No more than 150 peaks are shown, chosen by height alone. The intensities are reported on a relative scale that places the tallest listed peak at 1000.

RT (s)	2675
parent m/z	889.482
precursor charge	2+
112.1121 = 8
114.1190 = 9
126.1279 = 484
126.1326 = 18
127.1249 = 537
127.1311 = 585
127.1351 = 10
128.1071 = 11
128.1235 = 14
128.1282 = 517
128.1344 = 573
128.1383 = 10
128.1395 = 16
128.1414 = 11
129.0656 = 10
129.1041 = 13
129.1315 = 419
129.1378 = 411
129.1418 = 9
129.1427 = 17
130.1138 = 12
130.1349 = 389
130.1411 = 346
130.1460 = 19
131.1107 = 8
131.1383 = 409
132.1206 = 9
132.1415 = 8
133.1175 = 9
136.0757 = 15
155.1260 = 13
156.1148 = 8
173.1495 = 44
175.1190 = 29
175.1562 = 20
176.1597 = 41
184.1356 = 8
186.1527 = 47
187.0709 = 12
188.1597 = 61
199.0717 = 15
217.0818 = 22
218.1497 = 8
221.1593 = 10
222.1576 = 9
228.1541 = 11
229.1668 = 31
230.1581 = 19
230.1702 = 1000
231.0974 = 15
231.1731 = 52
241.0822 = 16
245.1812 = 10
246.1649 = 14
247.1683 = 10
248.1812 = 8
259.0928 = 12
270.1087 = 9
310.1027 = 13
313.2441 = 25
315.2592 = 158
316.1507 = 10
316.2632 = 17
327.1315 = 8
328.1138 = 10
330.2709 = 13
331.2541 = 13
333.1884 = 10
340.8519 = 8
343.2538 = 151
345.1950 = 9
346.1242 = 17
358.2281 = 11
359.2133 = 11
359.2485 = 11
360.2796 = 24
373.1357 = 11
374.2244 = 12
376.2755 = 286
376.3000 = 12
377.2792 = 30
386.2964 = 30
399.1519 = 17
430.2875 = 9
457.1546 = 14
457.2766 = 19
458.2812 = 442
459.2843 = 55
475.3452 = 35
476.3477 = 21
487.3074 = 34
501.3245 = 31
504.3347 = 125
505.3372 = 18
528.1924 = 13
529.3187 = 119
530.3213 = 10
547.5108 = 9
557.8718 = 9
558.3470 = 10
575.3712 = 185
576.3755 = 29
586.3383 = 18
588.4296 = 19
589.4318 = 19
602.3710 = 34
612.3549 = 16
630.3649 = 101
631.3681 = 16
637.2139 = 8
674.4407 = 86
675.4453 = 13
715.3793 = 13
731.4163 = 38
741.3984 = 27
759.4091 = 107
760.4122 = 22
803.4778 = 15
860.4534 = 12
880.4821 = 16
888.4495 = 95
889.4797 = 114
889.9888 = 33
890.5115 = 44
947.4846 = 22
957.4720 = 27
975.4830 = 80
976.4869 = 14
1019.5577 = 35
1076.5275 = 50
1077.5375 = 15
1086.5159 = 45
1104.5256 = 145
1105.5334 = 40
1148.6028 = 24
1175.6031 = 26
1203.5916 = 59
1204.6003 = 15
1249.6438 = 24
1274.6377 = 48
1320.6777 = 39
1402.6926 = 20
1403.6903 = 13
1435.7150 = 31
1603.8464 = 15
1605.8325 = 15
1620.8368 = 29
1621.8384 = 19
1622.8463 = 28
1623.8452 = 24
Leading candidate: [+229.1629]-IDATEESEVAQK[+229.1629], probability 99%
Modifications: a TMT 6/10/11-plex tag on the N-terminus and a TMT 6/10/11-plex tag on K12
Molecular formula: C70[13C]8H130N16[15N]2O28
Monoisotopic mass: 1776.9511 Da
Explained intensity: 88%
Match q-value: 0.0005
Protein: Protein disulfide-isomerase (KIW84_057702, A0A9D4X3V5)
Location: 135-146
Species: Pisum sativum
Measured neutral mass: 1776.949 Da
Order not fixed by the main ion series: E6-S7
Ions assigned:
  126.1279 reporter
  126.1326 reporter
  127.1249 reporter
  127.1311 reporter
  127.1351 reporter
  128.1235 reporter
  128.1282 reporter
  128.1344 reporter
  128.1383 reporter
  128.1395 reporter
  128.1414 reporter
  129.1315 reporter
  129.1378 reporter
  129.1418 reporter
  129.1427 reporter
  130.1349 reporter
  130.1411 reporter
  130.1460 reporter
  131.1383 reporter
  132.1415 reporter M+1
  187.0709 int(DA)
  199.0717 int(ES-H2O)
  217.0818 int(ES)
  230.1702 tag ion
  231.0974 int(TE)
  231.1731 tag ion M+1
  241.0822 int(EE-H2O)
  259.0928 int(EE)
  315.2592 a1
  316.1507 int(SEV)
  316.2632 a1 M+1
  328.1138 int(EES-H2O)
  343.2538 b1
  346.1242 int(EES)
  359.2485 y1-NH3
  376.2755 y1
  377.2792 y1 M+1
  430.2875 a2
  458.2812 b2
  459.2843 b2 M+1
  487.3074 y2-NH3
  501.3245 a3
  504.3347 y2
  505.3372 y2 M+1
  529.3187 b3
  530.3213 b3 M+1
  558.3470 y3-NH3
  575.3712 y3
  576.3755 y3 M+1
  602.3710 a4
  612.3549 b4-H2O
  630.3649 b4
  631.3681 b4 M+1
  674.4407 y4
  675.4453 y4 M+1
  731.4163 a5
  741.3984 b5-H2O
  759.4091 b5
  760.4122 b5 M+1
  803.4778 y5
  880.4821 parent-H2O^2+
  889.4797 parent^2+
  889.9888 parent^2+ M+1
  947.4846 a7
  957.4720 b7-H2O
  975.4830 b7
  976.4869 b7 M+1
  1019.5577 y7
  1076.5275 a8
  1077.5375 a8 M+1
  1086.5159 b8-H2O
  1104.5256 b8
  1105.5334 b8 M+1
  1148.6028 y8
  1175.6031 a9
  1203.5916 b9
  1204.6003 b9 M+1
  1249.6438 y9
  1274.6377 b10
  1320.6777 y10
  1402.6926 b11
  1403.6903 b11 M+1
  1435.7150 y11

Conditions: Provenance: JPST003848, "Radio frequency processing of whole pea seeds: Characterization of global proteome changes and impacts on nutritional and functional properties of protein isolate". The sample material stems from Lathyrus oleraceus subsp. oleraceus. Experimental condition: material: seed protein isolate. Proteins were proteolysed with trypsin. The mass spectrometer used was Q Exactive, with HCD as the fragmentation method.